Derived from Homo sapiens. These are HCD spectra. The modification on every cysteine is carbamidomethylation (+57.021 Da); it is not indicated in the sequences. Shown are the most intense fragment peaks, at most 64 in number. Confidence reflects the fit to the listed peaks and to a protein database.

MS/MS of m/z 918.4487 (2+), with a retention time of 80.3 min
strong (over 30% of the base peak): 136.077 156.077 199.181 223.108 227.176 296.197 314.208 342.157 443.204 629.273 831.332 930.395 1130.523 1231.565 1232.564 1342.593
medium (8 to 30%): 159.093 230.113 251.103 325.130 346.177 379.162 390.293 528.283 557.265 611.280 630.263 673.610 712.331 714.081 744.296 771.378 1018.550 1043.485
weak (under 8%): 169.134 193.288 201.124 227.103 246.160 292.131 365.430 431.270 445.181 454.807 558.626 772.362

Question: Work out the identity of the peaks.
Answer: 156.077 [y1+ +H]; 342.157 [y2+ +W]; 443.204 [y3+ +T]; 629.273 [y5+ +GE]; 744.296 [y6+ +D]; 831.332 [y7+ +S]; 930.395 [y8+ +V]; 1043.485 [y9+ +L]; 1130.523 [y10+ +S]; 1231.565 [y11+ +T]; 227.176 [b2+ +LL]; 314.208 [b3+ +S]; 1342.593 [y12-NH3+]; 296.197 [b3-H2O+]; 199.181 [a2+]; 201.124 [int(LS)]; 223.108 [int(SY-CO)]; 230.113 [int(QT)]; 251.103 [int(SY)]; 292.131 [int(YQ)]; 379.162 [int(SYQ)]; 136.077 [Imm-Y]; 159.093 [Imm-W]; 1232.564 [y11+ 13C]

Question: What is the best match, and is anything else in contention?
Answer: LLSYQTSLVSDGETWH
Match confidence: 99%